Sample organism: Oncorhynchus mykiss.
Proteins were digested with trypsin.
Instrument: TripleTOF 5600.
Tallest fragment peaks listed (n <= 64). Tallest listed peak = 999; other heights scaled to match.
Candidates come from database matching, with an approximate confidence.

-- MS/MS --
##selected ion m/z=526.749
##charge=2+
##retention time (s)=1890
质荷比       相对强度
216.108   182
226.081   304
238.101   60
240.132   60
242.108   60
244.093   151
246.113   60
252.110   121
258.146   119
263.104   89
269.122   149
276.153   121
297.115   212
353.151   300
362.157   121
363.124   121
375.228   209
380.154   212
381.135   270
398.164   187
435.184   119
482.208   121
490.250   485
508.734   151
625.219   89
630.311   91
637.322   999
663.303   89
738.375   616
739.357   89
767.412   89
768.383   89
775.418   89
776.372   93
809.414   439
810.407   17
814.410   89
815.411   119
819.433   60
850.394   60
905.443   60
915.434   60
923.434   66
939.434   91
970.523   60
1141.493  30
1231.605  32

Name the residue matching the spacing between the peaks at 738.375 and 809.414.
Observed 71.039, residue mass 71.037, matched to alanine (A).

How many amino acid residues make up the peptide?
It contains 9 residues.

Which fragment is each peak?
637.322: y5 | 738.375: y6 | 490.250: y4 | 809.414: y7 | 226.081: b2-H2O | 297.115: b3-H2O | 375.228: y3 | 398.164: b4-H2O | 244.093: b2 | 276.153: y2 | 258.146: y2-H2O | 263.104: internal FD | 923.434: y8 | 905.443: y8-H2O

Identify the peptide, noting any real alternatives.
ENATFDVEK
Probability: 99%
Runners-up: none

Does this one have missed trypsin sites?
No, none.

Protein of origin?
Acyl-coenzyme A oxidase (GSONMT00029798001, A0A060X3M3), residues 10 to 18; the same sequence is also encoded elsewhere (other genes: 1).

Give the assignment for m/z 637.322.
m/z 637.322 is y5: the last 5 residues (FDVEK), charge 1+.